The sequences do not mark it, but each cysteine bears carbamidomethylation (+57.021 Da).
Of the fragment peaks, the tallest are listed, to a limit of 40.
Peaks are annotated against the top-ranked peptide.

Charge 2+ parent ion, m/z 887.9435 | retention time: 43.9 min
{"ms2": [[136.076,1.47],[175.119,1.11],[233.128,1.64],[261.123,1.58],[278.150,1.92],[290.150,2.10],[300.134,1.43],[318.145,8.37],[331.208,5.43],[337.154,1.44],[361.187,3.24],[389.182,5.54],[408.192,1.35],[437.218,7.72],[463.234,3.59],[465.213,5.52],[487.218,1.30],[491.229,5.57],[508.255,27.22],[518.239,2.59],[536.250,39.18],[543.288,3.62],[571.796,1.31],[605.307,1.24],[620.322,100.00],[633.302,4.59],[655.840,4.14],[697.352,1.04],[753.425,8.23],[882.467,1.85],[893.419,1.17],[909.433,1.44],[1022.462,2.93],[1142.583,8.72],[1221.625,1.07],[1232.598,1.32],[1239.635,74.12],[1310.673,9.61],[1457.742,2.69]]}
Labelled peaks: 175.119 is y1 +R, 331.208 is y3 +GV, 543.288 is y5 +PD, 753.425 is y7 +PL, 882.467 is y8 +E, 1142.583 is y10 +PY, 571.796 is y10^2+, 1239.635 is y11 +P, 620.322 is y11^2+, 1310.673 is y12 +A, 655.840 is y12^2+, 1457.742 is y13 +F, 318.145 is b3 +GPY, 465.213 is b4 +F, 536.250 is b5 +A, 633.302 is b6 +P, 893.419 is b8 +PY, 1022.462 is b9 +E, 1232.598 is b11 +PL, 1221.625 is y11-H2O, 300.134 is b3-H2O, 518.239 is b5-H2O, 290.150 is a3, 437.218 is a4, 508.255 is a5, 605.307 is a6, 233.128 is PY-CO internal, 261.123 is PY internal, 408.192 is PYF internal, 487.218 is PPYE internal, 697.352 is PPYEPL internal, 136.076 is immonium Y
Best match: GPYFAPPYEPLPDGVR (secure, 99%)
PTMs: none
Elemental formula: C85H119N19O23
Mass error: -0.1 ppm
Intensity explained: 94%
Backbone bonds with an ion: 9 of 15

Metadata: Experimental condition: run type: standard. MS/MS fragmentation: HCD. Material: synthetic peptides.